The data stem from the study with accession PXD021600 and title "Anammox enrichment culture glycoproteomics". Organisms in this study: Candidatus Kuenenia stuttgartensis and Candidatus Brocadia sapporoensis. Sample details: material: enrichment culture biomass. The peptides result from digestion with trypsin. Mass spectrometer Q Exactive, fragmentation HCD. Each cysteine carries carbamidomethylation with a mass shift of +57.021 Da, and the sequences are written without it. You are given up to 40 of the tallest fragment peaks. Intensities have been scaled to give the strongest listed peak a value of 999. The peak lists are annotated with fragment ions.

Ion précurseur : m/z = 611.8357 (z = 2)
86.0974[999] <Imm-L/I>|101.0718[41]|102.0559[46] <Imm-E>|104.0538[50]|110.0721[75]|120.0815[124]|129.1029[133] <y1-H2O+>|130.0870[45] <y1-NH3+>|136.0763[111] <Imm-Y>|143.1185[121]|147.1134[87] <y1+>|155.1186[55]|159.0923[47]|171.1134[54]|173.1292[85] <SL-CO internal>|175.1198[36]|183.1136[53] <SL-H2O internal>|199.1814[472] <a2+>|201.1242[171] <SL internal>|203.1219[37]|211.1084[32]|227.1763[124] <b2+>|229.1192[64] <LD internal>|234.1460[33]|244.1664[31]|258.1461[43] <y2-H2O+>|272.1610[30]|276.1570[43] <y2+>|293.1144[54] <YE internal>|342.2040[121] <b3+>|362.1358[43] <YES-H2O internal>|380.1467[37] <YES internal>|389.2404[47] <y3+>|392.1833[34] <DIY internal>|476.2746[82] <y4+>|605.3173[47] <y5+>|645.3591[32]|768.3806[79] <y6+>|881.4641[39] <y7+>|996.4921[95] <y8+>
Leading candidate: LLDIYESLEK
Certainty: 0.99
PTMs: none | Elemental formula: C56H91N11O19 | Calculated monoisotopic mass: 1221.6493 Da | Precursor error: +6.2 ppm | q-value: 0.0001 | Protein: Protein GrpE (Hsp70, Q1Q6N5) | Location: 123-132